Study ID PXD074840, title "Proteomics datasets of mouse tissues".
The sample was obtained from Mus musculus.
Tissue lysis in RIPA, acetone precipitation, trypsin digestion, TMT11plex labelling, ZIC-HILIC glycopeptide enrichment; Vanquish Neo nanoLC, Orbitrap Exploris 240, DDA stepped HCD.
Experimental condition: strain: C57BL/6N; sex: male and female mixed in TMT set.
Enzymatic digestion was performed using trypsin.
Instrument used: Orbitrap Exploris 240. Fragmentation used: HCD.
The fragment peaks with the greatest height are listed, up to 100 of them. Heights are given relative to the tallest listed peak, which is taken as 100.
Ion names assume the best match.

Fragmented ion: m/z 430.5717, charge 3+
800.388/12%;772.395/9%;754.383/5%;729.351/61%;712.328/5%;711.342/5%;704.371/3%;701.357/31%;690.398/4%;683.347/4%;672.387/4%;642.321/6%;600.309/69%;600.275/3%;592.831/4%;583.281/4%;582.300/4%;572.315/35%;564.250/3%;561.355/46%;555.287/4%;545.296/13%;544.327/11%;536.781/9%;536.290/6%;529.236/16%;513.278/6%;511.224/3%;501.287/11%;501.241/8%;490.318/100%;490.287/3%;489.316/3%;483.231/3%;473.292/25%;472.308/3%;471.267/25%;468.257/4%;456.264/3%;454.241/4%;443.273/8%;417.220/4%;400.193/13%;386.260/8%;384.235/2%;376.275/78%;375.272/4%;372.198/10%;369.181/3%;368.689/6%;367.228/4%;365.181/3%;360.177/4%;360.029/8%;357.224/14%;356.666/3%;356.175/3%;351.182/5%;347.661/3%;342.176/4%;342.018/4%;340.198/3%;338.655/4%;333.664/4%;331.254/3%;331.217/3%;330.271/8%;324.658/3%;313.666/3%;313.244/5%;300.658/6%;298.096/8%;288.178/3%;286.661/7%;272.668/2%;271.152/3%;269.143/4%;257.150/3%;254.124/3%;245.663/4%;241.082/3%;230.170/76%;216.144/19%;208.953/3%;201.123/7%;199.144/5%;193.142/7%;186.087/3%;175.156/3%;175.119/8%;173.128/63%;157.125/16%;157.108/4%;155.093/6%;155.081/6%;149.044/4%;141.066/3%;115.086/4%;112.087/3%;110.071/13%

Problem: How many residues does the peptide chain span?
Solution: Residue count: 9.

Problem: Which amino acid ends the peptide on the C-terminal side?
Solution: Lysine, written K.

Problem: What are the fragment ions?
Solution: {"376.275": "y1+ +K[+229.1629]", "490.318": "y2+ +N", "245.663": "y2++", "561.355": "y3+ +A", "690.398": "y4+ +E", "545.296": "y7++ +RNE", "201.123": "b2+ +SL", "357.224": "b3+ +R", "471.267": "b4+ +N", "600.309": "b5+ +E", "300.658": "b5++", "729.351": "b6+ +E", "365.181": "b6++", "800.388": "b7+ +A", "472.308": "y2-H2O+", "473.292": "y2-NH3+", "544.327": "y3-NH3+", "272.668": "y3-NH3++", "672.387": "y4-H2O+", "536.290": "y7-H2O++", "536.781": "y7-NH3++", "592.831": "y8-H2O++", "340.198": "b3-NH3+", "454.241": "b4-NH3+", "582.300": "b5-H2O+", "583.281": "b5-NH3+", "711.342": "b6-H2O+", "712.328": "b6-NH3+", "356.175": "b6-H2O++", "356.666": "b6-NH3++", "173.128": "a2+", "443.273": "a4+", "572.315": "a5+", "701.357": "a6+", "772.395": "a7+", "186.087": "internal AN", "271.152": "internal RN", "384.235": "internal LRN", "400.193": "internal RNE", "513.278": "internal LRNE", "529.236": "internal RNEE", "112.087": "immonium R-NH3", "230.170": "tag ion"}

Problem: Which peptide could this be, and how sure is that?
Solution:
1) SLRNEEANK[+229.1629], near certain, 99%